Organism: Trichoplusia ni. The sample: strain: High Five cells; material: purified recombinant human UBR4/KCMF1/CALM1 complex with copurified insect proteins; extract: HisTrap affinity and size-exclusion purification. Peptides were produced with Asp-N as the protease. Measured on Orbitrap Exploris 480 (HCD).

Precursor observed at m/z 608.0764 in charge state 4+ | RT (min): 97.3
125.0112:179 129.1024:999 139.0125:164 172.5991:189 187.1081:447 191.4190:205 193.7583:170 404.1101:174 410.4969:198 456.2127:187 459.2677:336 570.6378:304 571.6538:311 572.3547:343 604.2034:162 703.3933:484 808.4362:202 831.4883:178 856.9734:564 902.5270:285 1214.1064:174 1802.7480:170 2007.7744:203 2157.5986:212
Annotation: 856.9734 (y15(2+)), 703.3933 (y6), 187.1081 (a2), 572.3547 (y5), 459.2677 (y4), 571.6538 (y15(3+)), 902.5270 (y8), 456.2127 (internal-PDDK), 831.4883 (y7)
Candidate sequences:
* DVKC(+57.02)LTPDDKELIAKMLNVAR - 90%
Modifications: carbamidomethylation on C4 | Formula: C104H181N29O33S2 | Error: -2.2 ppm | Bonds covered: 6 of 20 | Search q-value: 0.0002 | Protein: Adenosine 5'-monophosphoramidase HINT3 (LOC113508939, A0A7E5X406) | Protein positions: 56-76 | Observed mass: 2428.276 Da | Residues the ladder does not order: D1-T6, P7-I13, N18-R21